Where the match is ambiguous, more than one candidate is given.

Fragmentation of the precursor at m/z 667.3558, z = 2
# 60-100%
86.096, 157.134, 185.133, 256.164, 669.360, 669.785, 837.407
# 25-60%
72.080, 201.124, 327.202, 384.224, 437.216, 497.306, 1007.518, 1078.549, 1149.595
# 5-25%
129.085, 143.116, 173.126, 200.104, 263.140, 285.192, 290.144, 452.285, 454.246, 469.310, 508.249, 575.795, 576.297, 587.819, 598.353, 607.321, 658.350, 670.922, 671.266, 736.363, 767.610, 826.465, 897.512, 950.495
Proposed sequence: AIAAGITEVAFDR
Match probability: 0.99
Elemental formula: C59H96N16O19 | Precursor error: -5.0 ppm | Cleavages seen: 10 of 12 | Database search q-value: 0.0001 | From protein: Large ribosomal subunit protein uL18 (rplR, G4STK2) | Organism: Methylotuvimicrobium alcaliphilum | Residues whose order the peaks leave open: A1-I2, D12-R13
Interpreted peaks:
256.164	b3+
837.407	y7+
157.134	a2+
86.096	L/I immonium
72.080	V immonium
384.224	b5+
327.202	b4+
1007.518	y9+
497.306	b6+
1149.595	y11+
437.216	y3+
1078.549	y10+
736.363	y6+
508.249	y4+
200.104	AAG internal
950.495	y8+
607.321	y5+
290.144	y2+
658.350	precursor-H2O++
469.310	a6+
897.512	b10+
826.465	b9+
598.353	b7+

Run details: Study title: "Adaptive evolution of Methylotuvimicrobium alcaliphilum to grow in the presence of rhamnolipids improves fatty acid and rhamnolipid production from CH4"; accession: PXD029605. Species of origin: Methylotuvimicrobium alcaliphilum 20Z. Sample details: material: cells; medium: Pi medium with methane. Enzyme: trypsin. Instrument | 6550 iFunnel Q-TOF LC/MS.